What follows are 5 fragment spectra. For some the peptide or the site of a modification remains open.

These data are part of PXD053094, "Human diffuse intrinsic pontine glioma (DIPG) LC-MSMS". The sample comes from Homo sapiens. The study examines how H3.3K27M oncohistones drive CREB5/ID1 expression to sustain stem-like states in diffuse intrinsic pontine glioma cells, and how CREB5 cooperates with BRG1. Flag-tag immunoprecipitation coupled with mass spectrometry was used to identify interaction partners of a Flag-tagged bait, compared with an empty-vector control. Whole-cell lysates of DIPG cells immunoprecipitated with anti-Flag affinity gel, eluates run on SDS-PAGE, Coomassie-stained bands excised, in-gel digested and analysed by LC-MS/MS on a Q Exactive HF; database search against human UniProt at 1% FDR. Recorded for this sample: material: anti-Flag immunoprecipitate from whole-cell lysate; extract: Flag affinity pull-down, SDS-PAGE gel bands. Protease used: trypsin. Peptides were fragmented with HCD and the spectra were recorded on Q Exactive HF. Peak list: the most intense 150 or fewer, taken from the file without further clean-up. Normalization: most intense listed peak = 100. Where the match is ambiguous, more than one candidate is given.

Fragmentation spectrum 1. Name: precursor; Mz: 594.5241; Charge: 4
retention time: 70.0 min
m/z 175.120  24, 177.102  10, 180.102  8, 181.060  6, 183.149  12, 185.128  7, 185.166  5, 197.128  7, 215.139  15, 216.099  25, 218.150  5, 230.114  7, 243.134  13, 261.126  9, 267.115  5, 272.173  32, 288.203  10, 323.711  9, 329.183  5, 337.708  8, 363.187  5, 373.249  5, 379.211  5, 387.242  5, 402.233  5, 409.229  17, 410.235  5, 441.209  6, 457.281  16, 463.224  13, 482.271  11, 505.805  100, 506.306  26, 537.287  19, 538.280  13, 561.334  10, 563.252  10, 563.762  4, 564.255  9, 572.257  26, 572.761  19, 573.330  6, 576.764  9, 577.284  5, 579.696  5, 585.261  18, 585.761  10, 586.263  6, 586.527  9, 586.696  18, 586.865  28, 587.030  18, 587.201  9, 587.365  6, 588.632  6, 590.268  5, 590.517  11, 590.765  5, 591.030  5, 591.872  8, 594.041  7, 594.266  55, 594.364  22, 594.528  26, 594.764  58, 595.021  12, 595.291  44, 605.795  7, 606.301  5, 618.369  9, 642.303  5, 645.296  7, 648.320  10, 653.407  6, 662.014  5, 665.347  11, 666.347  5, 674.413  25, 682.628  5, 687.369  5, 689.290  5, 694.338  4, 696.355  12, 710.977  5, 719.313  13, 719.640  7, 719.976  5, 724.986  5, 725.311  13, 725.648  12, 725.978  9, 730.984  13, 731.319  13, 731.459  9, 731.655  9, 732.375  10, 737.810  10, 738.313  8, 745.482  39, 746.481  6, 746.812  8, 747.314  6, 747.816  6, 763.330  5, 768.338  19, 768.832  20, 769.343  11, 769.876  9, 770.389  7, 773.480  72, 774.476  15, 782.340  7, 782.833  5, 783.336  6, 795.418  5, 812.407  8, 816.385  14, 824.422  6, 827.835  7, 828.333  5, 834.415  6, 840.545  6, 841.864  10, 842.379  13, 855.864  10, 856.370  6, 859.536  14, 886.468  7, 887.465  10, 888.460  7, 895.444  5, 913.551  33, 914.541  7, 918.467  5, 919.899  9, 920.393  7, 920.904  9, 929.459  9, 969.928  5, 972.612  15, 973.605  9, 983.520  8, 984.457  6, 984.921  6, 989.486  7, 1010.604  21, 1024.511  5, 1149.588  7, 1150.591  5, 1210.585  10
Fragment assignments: 175.120 y1 | 272.173 y2 | 409.229 y3 | 537.287 y4 | 665.347 y5 | 812.407 y6 | 730.984 y18+++ | 576.764 y19++++ | 185.128 b2 | 782.340 b14++ | 855.864 b15++ | 919.899 b16++ | 648.320 y5-NH3 | 577.284 y10-NH3++ | 737.810 b13-H2O++ | 590.268 precursor-NH3++++ | 410.235 y3 isotope | 590.517 precursor-NH3++++ isotope | 590.765 precursor-NH3++++ 2nd isotope | 666.347 y5 isotope | 731.319 y18+++ isotope | 731.655 y18+++ 2nd isotope | 738.313 b13-H2O++ isotope | 856.370 b15++ isotope | 920.393 b16++ isotope
ID: AIEEGVNHMWTVSAFQQHPR with a calcium ion in place of two protons (+37.947 Da) (unlocalised)
How sure: 40%

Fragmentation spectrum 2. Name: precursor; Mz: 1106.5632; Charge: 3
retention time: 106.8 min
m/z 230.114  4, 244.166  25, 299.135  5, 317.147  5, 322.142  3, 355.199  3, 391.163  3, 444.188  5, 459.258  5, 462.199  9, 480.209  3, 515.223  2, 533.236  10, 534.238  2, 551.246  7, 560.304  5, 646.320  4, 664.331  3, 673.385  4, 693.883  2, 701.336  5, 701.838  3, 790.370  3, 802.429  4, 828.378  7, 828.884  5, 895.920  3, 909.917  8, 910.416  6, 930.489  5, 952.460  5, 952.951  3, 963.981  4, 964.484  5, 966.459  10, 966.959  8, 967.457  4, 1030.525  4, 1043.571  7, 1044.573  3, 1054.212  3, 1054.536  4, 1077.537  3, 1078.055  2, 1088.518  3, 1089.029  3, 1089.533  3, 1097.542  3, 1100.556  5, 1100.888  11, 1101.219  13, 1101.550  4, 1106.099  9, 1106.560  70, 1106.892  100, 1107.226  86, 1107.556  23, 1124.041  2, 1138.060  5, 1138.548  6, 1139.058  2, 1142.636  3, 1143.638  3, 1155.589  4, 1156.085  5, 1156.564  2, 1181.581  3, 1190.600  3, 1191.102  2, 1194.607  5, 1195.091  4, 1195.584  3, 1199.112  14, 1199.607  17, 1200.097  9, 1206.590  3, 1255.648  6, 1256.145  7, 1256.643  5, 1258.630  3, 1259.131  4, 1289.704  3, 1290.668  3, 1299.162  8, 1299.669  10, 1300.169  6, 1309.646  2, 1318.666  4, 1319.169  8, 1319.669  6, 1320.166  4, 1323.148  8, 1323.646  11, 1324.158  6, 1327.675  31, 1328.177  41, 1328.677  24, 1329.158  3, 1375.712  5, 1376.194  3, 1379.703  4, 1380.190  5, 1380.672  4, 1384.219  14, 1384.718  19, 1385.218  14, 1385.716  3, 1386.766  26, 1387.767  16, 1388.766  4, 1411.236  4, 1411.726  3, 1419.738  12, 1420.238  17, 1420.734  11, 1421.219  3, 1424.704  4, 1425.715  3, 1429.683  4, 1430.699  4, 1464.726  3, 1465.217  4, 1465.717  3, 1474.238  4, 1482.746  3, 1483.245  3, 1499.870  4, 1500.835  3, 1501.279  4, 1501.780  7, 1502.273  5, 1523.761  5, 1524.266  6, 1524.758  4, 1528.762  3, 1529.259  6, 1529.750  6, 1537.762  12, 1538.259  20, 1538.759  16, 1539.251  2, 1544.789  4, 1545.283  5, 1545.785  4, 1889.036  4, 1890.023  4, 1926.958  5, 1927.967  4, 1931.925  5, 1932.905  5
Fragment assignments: 244.166 y2 | 459.258 y4 | 560.304 y5 | 673.385 y6 | 802.429 y7 | 930.489 y8 | 1043.571 y9 | 1142.636 y10 | 1289.704 y11 | 1386.766 y12 | 693.883 y12++ | 1926.958 y16 | 963.981 y16++ | 1077.537 y18++ | 1155.589 y20++ | 1199.112 y21++ | 1255.648 y22++ | 1299.162 y23++ | 1327.675 y24++ | 1384.219 y25++ | 1419.738 y26++ | 1501.279 y27++ | 1544.789 y28++ | 230.114 b3 | 317.147 b4 | 480.209 b5 | 551.246 b6 | 664.331 b7 | 1931.925 b19 | 355.199 y3-NH3 | 1097.542 y19-NH3++ | 1190.600 y21-NH3++ | 1318.666 y24-H2O++ | 1319.169 y24-NH3++ | 1375.712 y25-NH3++ | 299.135 b4-H2O | 462.199 b5-H2O | 533.236 b6-H2O | 646.320 b7-H2O | 790.370 b9-H2O | 1100.556 precursor-H2O+++ | 1106.560 precursor+++ | 322.142 int(ASY) | 534.238 b6-H2O isotope | 964.484 y16++ isotope | 1044.573 y9 isotope | 1100.888 precursor-H2O+++ isotope | 1101.219 precursor-H2O+++ 2nd isotope | 1101.550 precursor-H2O+++ 3rd isotope | 1106.892 precursor+++ isotope | 1107.226 precursor+++ 2nd isotope | 1107.556 precursor+++ 3rd isotope | 1143.638 y10 isotope | 1156.085 y20++ isotope | 1191.102 y21-NH3++ isotope | 1199.607 y21++ isotope | 1256.145 y22++ isotope | 1256.643 y22++ 2nd isotope | 1299.669 y23++ isotope | 1300.169 y23++ 2nd isotope | 1319.669 y24-NH3++ isotope | 1320.166 y24-NH3++ 2nd isotope | 1328.177 y24++ isotope | 1328.677 y24++ 2nd isotope | 1384.718 y25++ isotope | 1385.218 y25++ 2nd isotope | 1385.716 y25++ 3rd isotope | 1387.767 y12 isotope | 1388.766 y12 2nd isotope | 1420.238 y26++ isotope | 1420.734 y26++ 2nd isotope | 1501.780 y27++ isotope | 1502.273 y27++ 2nd isotope | 1545.283 y28++ isotope | 1545.785 y28++ 2nd isotope | 1927.967 y16 isotope
ID: SAASYALGSISVGNLPEYLPFVLQEITSQPK plus a calcium ion in place of two protons (+37.947 Da), site not determined
How sure: 90%
Species: Homo sapiens

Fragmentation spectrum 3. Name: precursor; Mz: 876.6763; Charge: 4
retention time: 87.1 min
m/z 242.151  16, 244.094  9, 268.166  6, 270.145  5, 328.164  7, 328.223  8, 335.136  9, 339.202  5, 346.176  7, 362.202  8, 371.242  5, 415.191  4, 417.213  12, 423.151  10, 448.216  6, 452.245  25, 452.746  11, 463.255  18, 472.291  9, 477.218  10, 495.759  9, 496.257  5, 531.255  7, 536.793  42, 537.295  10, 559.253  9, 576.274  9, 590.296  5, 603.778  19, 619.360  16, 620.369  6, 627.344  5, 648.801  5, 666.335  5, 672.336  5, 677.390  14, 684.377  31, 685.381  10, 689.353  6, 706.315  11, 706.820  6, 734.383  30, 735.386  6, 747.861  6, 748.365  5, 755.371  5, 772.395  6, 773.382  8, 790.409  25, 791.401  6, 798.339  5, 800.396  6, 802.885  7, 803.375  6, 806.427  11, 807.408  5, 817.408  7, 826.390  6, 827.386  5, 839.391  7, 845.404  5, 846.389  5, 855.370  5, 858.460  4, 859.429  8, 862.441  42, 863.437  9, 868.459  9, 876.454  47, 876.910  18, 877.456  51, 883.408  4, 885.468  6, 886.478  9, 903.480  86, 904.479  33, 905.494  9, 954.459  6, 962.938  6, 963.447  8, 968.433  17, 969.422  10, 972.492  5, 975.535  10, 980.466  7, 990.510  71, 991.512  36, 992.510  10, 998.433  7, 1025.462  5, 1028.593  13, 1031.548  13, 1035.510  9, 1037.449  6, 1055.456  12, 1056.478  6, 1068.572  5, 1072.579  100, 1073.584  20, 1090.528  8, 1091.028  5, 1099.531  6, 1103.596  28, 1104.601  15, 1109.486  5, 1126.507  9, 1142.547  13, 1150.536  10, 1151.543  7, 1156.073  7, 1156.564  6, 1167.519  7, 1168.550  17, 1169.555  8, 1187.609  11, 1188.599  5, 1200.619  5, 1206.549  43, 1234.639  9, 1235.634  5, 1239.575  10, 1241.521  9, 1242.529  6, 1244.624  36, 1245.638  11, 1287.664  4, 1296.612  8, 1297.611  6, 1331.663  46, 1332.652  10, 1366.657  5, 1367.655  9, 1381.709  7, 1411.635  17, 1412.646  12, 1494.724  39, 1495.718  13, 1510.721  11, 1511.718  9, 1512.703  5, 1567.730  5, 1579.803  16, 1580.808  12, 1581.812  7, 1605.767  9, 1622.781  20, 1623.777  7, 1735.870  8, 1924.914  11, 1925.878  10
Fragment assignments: 362.202 y4 | 463.255 y5 | 806.427 y8 | 903.480 y9 | 452.245 y9++ | 990.510 y10 | 495.759 y10++ | 1103.596 y11 | 1234.639 y12 | 1381.709 y13 | 1579.803 y15 | 790.409 y15++ | 972.492 y28+++ | 839.391 b8 | 968.433 b9 | 1055.456 b10 | 1168.550 b11 | 1296.612 b12 | 648.801 b12++ | 1411.635 b13 | 706.315 b13++ | 1510.721 b14 | 1567.730 b15 | 1924.914 b19 | 962.938 b19++ | 885.468 y9-H2O | 817.408 y16-NH3++ | 1037.449 b10-H2O | 1150.536 b11-H2O | 883.408 b17-NH3++ | 270.145 int(APT) | 328.164 int(PTF-H2O) | 346.176 int(PTF) | 417.213 int(APTF) | 477.218 int(PTFM) | 452.746 y9++ isotope | 496.257 y10++ isotope | 706.820 b13++ isotope | 904.479 y9 isotope | 963.447 b19++ isotope | 991.512 y10 isotope | 992.510 y10 2nd isotope | 1104.601 y11 isotope | 1151.543 b11-H2O isotope | 1169.555 b11 isotope | 1235.634 y12 isotope | 1297.611 b12 isotope | 1412.646 b13 isotope | 1511.718 b14 isotope | 1580.808 y15 isotope | 1581.812 y15 2nd isotope
ID: GISEDSHLESLQDVGQSAAPTFMISPE[Methyl]TVTGTGK
How sure: 50%

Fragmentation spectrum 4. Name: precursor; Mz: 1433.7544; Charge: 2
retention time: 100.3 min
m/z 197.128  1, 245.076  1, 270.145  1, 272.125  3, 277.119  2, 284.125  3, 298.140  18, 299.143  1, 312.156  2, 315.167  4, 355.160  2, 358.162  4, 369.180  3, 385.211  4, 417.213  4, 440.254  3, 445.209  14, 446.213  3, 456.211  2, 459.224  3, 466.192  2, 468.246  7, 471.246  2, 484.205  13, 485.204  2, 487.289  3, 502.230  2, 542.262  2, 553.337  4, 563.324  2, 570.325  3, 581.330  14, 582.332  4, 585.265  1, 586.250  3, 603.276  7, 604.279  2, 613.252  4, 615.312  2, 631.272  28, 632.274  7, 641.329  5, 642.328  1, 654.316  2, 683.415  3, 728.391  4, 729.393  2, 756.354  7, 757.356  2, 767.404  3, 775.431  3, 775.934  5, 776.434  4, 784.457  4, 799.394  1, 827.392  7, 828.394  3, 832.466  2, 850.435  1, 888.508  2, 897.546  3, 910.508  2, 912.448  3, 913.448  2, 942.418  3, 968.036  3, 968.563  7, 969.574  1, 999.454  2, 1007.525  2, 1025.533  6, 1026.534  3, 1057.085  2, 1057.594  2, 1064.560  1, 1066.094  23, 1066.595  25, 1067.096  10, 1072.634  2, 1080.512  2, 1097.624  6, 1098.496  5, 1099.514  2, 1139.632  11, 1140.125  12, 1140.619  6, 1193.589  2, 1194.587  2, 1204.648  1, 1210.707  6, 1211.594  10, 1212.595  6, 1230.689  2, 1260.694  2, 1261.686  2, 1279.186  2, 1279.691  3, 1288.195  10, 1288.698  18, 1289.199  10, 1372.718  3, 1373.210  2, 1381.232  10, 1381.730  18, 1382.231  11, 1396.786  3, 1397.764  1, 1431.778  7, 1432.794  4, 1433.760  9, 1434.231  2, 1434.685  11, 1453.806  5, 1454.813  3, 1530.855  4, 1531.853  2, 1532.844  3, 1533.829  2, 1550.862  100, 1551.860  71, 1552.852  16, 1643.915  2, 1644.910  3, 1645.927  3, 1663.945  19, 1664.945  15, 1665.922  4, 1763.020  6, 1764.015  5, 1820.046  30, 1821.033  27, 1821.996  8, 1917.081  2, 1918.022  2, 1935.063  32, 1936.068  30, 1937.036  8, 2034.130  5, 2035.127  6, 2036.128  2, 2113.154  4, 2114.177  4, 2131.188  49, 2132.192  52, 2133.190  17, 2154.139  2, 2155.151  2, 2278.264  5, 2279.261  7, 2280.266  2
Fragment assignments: 775.431 y7 | 888.508 y8 | 1072.634 y10 | 1230.689 y12 | 1431.778 y14 | 1530.855 y15 | 1643.915 y16 | 2154.139 y21 | 245.076 b2 | 358.162 b3 | 471.246 b4 | 999.454 b9 | 1433.760 precursor++ | 1432.794 y14 isotope | 1531.853 y15 isotope | 1532.844 y15 2nd isotope | 1644.910 y16 isotope | 1645.927 y16 2nd isotope | 2155.151 y21 isotope
ID: DELILEGNDIE[Dehydrated]LVSNSAALIQQATTVK
How sure: 30%
Other contenders: DELILEGND[Dehydrated]IELVSNSAALIQQATTVK, 5%
Localization is not certain.

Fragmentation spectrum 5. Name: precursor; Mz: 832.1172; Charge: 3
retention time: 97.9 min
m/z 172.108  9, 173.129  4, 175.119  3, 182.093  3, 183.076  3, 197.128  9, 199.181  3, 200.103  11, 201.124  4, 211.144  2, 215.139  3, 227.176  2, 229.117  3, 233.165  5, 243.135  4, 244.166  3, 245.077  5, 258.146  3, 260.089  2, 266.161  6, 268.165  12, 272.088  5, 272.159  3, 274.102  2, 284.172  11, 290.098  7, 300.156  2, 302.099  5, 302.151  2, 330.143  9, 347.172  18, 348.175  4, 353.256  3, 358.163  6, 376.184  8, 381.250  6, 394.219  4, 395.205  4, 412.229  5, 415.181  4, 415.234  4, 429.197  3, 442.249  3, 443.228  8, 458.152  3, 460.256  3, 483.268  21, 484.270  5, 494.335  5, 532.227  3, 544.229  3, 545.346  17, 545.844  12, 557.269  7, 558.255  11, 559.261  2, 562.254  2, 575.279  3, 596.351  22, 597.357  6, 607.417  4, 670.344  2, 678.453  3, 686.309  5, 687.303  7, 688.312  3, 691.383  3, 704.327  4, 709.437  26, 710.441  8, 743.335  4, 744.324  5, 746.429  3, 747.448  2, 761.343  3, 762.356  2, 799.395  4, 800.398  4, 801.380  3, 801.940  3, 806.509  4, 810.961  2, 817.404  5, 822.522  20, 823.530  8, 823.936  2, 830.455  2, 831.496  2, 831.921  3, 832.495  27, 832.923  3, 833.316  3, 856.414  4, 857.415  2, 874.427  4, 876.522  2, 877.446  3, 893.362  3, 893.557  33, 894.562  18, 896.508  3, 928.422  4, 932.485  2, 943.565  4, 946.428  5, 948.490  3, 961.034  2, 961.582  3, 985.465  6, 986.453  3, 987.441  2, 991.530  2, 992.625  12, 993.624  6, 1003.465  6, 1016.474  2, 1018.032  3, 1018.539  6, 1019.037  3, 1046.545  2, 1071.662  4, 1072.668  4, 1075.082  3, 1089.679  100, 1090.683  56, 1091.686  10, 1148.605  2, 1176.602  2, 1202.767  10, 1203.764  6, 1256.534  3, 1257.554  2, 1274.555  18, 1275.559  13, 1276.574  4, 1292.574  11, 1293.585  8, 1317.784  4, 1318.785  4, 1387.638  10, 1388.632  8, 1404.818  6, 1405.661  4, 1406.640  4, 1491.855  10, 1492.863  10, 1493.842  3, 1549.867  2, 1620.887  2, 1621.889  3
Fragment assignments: 284.172 y2 | 412.229 y3 | 483.268 y4 | 596.351 y5 | 709.437 y6 | 822.522 y7 | 893.557 y8 | 992.625 y9 | 1089.679 y10 | 545.346 y10++ | 1202.767 y11 | 1317.784 y12 | 1404.818 y13 | 1491.855 y14 | 746.429 y14++ | 1620.887 y15 | 810.961 y15++ | 1018.032 y18++ | 200.103 b2 | 347.172 b3 | 460.256 b4 | 575.279 b5 | 761.343 b6 | 874.427 b7 | 1003.465 b8 | 1292.574 b11 | 1405.661 b12 | 266.161 y2-H2O | 394.219 y3-H2O | 395.205 y3-NH3 | 876.522 y8-NH3 | 1072.668 y10-NH3 | 801.940 y15-H2O++ | 182.093 b2-H2O | 183.076 b2-NH3 | 330.143 b3-NH3 | 442.249 b4-H2O | 443.228 b4-NH3 | 557.269 b5-H2O | 558.255 b5-NH3 | 743.335 b6-H2O | 744.324 b6-NH3 | 856.414 b7-H2O | 985.465 b8-H2O | 986.453 b8-NH3 | 1274.555 b11-H2O | 1387.638 b12-H2O | 172.108 a2 | 197.128 int(PV) | 199.181 int(LL-CO) | 201.124 int(LD-CO) | 211.144 int(LP) | 215.139 int(LE-CO) | 227.176 int(LL) | 229.117 int(LD) | 243.135 int(LE) | 268.165 int(PVA) | 272.088 int(SSD-H2O) | 272.159 int(E[Carbamidomethyl]L-CO) | 274.102 int(DE[Carbamidomethyl]-CO) | 290.098 int(SSD) | 300.156 int(E[Carbamidomethyl]L) | 302.099 int(DE[Carbamidomethyl]) | 376.184 int(FLD) | 381.250 int(LPVA) | 415.181 int(LDE[Carbamidomethyl]) | 429.197 int(E[Carbamidomethyl]LE) | 494.335 int(PVALL) | 544.229 int(DE[Carbamidomethyl]LE) | 562.254 int(FLDE[Carbamidomethyl]) | 607.417 int(PVALLL) | 348.175 b3 isotope | 484.270 y4 isotope | 545.844 y10++ isotope | 559.261 b5-NH3 isotope | 597.357 y5 isotope | 710.441 y6 isotope | 823.530 y7 isotope | 857.415 b7-H2O isotope | 894.562 y8 isotope | 993.624 y9 isotope | 1018.539 y18++ isotope | 1019.037 y18++ 2nd isotope | 1090.683 y10 isotope | 1091.686 y10 2nd isotope | 1203.764 y11 isotope | 1275.559 b11-H2O isotope | 1293.585 b11 isotope | 1318.785 y12 isotope | 1388.632 b12-H2O isotope | 1492.863 y14 isotope | 1621.889 y15 isotope
ID: QAFLDE[Carbamidomethyl]LESSDLPVALLLAQHK
How sure: 40%
Other contenders: QAFLDELE[Carbamidomethyl]SSDLPVALLLAQHK, 30%
Localization is not certain.